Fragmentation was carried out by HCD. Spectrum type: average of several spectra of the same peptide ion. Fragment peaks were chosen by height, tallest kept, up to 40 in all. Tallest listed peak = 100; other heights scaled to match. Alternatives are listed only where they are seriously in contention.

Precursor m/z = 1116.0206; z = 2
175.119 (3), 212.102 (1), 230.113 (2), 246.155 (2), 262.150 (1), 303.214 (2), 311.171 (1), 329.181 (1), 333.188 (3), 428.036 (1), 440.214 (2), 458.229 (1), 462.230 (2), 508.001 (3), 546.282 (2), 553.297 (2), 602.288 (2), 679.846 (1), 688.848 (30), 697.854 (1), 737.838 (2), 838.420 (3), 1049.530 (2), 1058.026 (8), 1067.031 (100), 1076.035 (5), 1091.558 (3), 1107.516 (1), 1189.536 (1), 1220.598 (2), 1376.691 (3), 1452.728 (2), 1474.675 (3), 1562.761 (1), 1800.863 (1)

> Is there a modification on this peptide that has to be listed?
Yes, the peptide is modified: phosphorylation on S17.

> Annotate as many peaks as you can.
175.119,y1
262.150,y2
333.188,y3
462.230,y4
1189.536,y10
1474.675,y13
737.838,y13++
230.113,b3
329.181,b4
602.288,y6-H3PO4
1091.558,y10-H3PO4
546.282,y10-H3PO4++
1220.598,y11-H3PO4
1376.691,y13-H3PO4
688.848,y13-H3PO4++
1562.761,y15-H3PO4
838.420,y16-H3PO4++
212.102,b3-H2O
311.171,b4-H2O
440.214,b5-H2O
553.297,b6-H2O
1800.863,b18-H3PO4
1067.031,parent-H3PO4++
1107.516,parent-NH3++

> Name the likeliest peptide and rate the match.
{"GATVELADGVEGYLRAS(ph)EASR": "99%"}